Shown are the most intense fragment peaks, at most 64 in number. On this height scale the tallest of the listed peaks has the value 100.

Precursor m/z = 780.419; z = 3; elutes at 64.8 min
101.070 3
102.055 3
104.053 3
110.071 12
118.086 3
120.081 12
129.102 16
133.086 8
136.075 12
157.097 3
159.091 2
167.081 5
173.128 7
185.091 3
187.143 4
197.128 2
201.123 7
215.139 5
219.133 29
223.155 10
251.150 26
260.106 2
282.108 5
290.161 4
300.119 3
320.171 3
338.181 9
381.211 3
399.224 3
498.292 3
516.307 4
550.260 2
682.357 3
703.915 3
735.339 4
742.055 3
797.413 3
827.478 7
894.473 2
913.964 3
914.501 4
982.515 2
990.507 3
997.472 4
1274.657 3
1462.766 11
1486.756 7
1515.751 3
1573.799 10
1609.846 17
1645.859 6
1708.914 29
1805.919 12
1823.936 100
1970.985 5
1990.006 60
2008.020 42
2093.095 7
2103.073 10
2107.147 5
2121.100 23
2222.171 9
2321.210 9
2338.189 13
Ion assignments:
- 101.070: imm Q
- 110.071: imm H
- 118.086: y1+
- 120.081: imm F
- 136.075: imm Y
- 157.097: internal SP-CO
- 167.081: internal SP-H2O
- 185.091: internal SP
- 187.143: internal LT-CO
- 197.128: internal VP
- 201.123: y2-H2O+
- 215.139: internal LT
- 219.133: y2+
- 223.155: a2+
- 251.150: b2+
- 282.108: internal SPD-H2O
- 300.119: internal SPD
- 320.171: b3-H2O+
- 338.181: b3+
- 399.224: internal PSLT
- 498.292: y5-H2O+
- 516.307: y5+
- 550.260: b5+
- 682.357: b12++
- 735.339: b7+
- 997.472: b9+
- 1462.766: b13+
- 1609.846: b14+
- 1708.914: b15+
- 1805.919: b16-H2O+
- 1823.936: b16+
- 1990.006: b18-H2O+
- 2008.020: b18+
- 2121.100: b19+
- 2222.171: b20+
First choice: HLSPDGQYVPRIVFVDPSLTV
P(correct): 99%
Alternatives: none close
Modified residues: none; Formula: C108H167N27O31; Calculated monoisotopic mass: 2338.2321 Da; Bonds covered: 13 of 20; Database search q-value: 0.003; Protein match: Anterior gradient protein 2 homolog (Agr2, O88312); Taxon: Mus musculus; Precursor neutral mass: 2338.235 Da

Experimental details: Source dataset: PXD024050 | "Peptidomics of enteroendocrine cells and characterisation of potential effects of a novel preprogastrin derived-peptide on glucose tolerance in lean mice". Organism of origin: Mus musculus. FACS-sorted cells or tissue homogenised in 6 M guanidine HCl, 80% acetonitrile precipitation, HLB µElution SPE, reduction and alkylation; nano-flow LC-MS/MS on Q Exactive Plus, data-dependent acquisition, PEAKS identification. Cleavage enzyme: trypsin.